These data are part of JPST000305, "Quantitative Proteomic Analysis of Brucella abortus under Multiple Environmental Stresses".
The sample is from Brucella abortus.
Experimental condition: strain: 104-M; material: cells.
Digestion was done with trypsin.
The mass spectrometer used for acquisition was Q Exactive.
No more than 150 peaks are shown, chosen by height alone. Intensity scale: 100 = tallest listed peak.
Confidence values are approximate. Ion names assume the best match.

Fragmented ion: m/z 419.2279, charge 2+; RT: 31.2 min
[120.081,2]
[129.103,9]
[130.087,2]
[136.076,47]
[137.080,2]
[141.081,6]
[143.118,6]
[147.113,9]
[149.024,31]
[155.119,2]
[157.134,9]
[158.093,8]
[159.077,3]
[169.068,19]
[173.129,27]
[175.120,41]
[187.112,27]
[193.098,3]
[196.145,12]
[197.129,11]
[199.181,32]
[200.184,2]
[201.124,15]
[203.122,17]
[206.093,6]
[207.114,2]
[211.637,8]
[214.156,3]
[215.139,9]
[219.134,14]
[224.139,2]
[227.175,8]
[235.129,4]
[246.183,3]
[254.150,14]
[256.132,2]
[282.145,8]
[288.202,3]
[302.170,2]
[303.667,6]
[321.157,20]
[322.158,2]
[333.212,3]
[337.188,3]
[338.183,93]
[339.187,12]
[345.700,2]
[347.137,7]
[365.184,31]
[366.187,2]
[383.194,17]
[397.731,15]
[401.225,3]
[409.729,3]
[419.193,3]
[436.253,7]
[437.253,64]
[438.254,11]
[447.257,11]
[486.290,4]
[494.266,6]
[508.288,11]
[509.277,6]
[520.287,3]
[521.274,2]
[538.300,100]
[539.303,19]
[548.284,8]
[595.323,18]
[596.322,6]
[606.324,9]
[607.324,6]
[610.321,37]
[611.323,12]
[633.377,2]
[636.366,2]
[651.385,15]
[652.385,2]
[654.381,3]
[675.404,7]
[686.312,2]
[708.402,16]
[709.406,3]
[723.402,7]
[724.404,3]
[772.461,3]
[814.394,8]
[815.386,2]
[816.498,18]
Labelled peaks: 136.076 = immonium Y | 137.080 = immonium Y iso1 | 158.093 = y1-NH3 | 159.077 = a2 | 173.129 = int(TV-CO) | 175.120 = y1 | 197.129 = int(LT-H2O) | 201.124 = int(TV) | 215.139 = int(LT) | 282.145 = b3-H2O | 321.157 = y2-NH3 | 322.158 = y2-NH3 iso1 | 338.183 = y2 | 339.187 = y2 iso1 | 345.700 = y6-H2O²⁺ | 383.194 = b4-H2O | 437.253 = y3 | 438.254 = y3 iso1 | 520.287 = y4-H2O | 521.274 = y4-NH3 | 538.300 = y4 | 539.303 = y4 iso1 | 633.377 = y5-H2O | 651.385 = y5 | 652.385 = y5 iso1 | 708.402 = y6 | 709.406 = y6 iso1
Leading candidate: EGLTVYR
Certainty: very strong, 99%
Theoretical neutral mass: 836.4392 Da
Precursor error: +2.4 ppm
Bonds covered: 6 of 6
Stretches of unproven order: none